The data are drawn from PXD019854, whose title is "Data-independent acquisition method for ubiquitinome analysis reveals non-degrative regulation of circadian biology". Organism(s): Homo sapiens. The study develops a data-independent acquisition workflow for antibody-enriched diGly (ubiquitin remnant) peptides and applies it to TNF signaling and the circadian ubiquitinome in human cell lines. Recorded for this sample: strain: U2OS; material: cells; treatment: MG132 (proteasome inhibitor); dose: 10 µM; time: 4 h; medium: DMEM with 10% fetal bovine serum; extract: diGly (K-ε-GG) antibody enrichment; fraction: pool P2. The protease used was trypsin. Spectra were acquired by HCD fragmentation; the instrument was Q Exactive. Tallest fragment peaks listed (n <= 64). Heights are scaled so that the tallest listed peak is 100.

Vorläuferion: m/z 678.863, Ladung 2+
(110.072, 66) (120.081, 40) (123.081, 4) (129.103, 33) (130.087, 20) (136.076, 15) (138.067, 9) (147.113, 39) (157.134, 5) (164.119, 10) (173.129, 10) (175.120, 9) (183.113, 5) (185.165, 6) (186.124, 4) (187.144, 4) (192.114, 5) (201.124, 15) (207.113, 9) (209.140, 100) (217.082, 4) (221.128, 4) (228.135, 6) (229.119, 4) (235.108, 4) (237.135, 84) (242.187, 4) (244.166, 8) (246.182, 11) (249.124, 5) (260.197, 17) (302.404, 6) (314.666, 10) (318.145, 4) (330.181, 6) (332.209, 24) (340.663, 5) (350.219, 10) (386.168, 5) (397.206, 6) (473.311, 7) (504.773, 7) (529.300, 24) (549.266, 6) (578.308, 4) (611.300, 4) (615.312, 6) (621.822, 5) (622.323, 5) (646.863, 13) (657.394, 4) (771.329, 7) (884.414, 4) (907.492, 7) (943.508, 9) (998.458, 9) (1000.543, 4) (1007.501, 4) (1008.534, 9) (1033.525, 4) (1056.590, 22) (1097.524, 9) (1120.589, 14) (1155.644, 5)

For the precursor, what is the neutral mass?
The neutral mass is 1355.711 Da, from (m/z − 1.00728) × 2.

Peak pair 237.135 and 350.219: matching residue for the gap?
Taking the difference yields 113.084, in agreement with leucine or isoleucine (L/I), residue mass 113.084.

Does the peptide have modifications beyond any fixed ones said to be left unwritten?
Yes, this peptide carries oxidation on M5 and carbamidomethylation on C6.

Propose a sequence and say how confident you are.
#1 HVINM(+15.99)C(+57.02)LNVIK [99%]

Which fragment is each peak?
147.113 = y1 +K; 260.197 = y2 +I; 473.311 = y4 +NV; 1007.501 = y8; 1120.589 = y9 +I; 237.135 = b2 +HV; 350.219 = b3 +I; 611.300 = b5 +NM(+15.99); 771.329 = b6 +C(+57.02); 386.168 = b6²⁺; 884.414 = b7 +L; 998.458 = b8 +N; 1097.524 = b9 +V; 549.266 = b9²⁺; 129.103 = y1-H2O; 130.087 = y1-NH3; 242.187 = y2-H2O; 943.508 = y8-CH4SO; 1056.590 = y9-CH4SO; 332.209 = b3-H2O; 1033.525 = b9-CH4SO; 209.140 = a2; 646.863 = precursor-CH4SO²⁺; 228.135 = internal IN; 110.072 = imm. H